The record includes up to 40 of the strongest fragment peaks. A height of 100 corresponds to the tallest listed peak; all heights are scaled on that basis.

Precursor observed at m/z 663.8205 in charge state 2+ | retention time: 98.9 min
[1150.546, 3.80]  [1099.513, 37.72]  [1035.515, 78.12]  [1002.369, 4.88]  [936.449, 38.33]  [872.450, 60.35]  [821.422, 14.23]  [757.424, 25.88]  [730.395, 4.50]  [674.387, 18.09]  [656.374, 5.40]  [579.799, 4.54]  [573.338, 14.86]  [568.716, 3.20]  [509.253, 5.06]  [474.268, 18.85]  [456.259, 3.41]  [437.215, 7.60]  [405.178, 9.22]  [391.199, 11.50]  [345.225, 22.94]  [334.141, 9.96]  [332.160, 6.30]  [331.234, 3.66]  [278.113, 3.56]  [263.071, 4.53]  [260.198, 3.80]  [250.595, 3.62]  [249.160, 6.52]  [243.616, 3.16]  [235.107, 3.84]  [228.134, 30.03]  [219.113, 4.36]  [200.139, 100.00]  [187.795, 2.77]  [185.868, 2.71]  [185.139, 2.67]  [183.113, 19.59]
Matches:
- NLYDM[+15.9949]TVEGIR (firm, 99%)
Molecular formula: C56H91N15O20S; Calculated monoisotopic mass: 1325.6286 Da; Precursor mass error: -1.6 ppm; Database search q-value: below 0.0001; From protein: Carbamoyl phosphate synthase small chain (carA, Q8KGA2); Residues: 318-328; Organism: Chlorobaculum tepidum; Observed mass: 1325.626 Da; Stretches of unproven order: N1-L2, G9-R11
Fragment matches:
[1150.546, 3.80](none)  [1099.513, 37.72](y9)  [1035.515, 78.12](y9-CH4SO)  [1002.369, 4.88](none)  [936.449, 38.33](y8)  [872.450, 60.35](y8-CH4SO)  [821.422, 14.23](y7)  [757.424, 25.88](y7-CH4SO)  [730.395, 4.50](none)  [674.387, 18.09](y6)  [656.374, 5.40](y6-H2O)  [579.799, 4.54](none)  [573.338, 14.86](y5)  [568.716, 3.20](none)  [509.253, 5.06](none)  [474.268, 18.85](y4)  [456.259, 3.41](y4-H2O)  [437.215, 7.60](none)  [405.178, 9.22](none)  [391.199, 11.50](b3)  [345.225, 22.94](y3)  [334.141, 9.96](none)  [332.160, 6.30](none)  [331.234, 3.66](none)  [278.113, 3.56](none)  [263.071, 4.53](int. DM[+15.9949])  [260.198, 3.80](none)  [250.595, 3.62](none)  [249.160, 6.52](none)  [243.616, 3.16](none)  [235.107, 3.84](none)  [228.134, 30.03](b2)  [219.113, 4.36](none)  [200.139, 100.00](a2)  [187.795, 2.77](none)  [185.868, 2.71](none)  [185.139, 2.67](none)  [183.113, 19.59](none)

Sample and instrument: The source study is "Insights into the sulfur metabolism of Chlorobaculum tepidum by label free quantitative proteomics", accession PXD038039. Material from Chlorobaculum tepidum TLS was analysed. Sample conditions: material: whole cell lysate; time: 40 hours post incubation. Proteolytic enzyme: trypsin. Fragmentation mode: HCD.